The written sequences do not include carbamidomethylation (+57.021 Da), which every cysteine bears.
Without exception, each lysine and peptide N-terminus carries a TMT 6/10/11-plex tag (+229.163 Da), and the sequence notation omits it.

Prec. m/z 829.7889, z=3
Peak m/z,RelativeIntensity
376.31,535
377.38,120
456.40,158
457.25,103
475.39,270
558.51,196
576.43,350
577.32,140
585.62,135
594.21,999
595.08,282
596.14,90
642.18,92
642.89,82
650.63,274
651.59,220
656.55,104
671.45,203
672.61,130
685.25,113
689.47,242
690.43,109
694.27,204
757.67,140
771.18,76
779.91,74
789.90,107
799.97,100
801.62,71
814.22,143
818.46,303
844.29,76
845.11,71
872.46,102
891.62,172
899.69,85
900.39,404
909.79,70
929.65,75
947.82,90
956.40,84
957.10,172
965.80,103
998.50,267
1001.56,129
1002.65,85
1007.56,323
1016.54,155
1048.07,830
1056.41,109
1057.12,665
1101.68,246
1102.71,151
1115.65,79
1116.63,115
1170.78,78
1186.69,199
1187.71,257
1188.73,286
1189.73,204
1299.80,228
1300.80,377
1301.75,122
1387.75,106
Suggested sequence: LISLTDENALSGN(-nh3)EELTVK
Estimated probability: 70%
Also possible: none of these - 30%
Observed mass: 2486.345 Da
Fragment ions: 376.31: y1, 377.38: y1 iso1, 456.40: b2, 475.39: y2, 558.51: b8++ or y3-H2O, 576.43: y3, 577.32: y3 iso1, 594.21: b9++, 650.63: b10++, 656.55: b4, 671.45: y4-H2O, 689.47: y4, 690.43: y4 iso1, 694.27: b11++, 757.67: b5, 771.18: b13++, 801.62: y5-NH3, 818.46: y5, 872.46: b6, 900.39: b15++, 929.65: y6-H2O, 956.40: b16++, 1001.56: b7, 1002.65: b7 iso1, 1016.54: y17++, 1101.68: y8, 1102.71: y8 iso1, 1115.65: b8, 1170.78: y9-H2O, 1186.69: b9, 1188.73: y9, 1189.73: y9 iso1, 1299.80: b10

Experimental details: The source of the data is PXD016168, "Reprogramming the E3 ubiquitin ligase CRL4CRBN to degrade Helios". The origin of the sample is Homo sapiens. The sample: run type: fraction series; strain: Jurkat; material: cells; health: T-cell acute lymphoblastic leukemia cell line; time: 4 hours; tmt channels: vehicle (DMSO) x3, ALV1 1 µM, ALV2 1 µM; fraction: 8. Protease: trypsin. Spectra from Orbitrap Fusion Lumos, fragmentation method CID. Expect fragment mass errors of up to 0.5 m/z.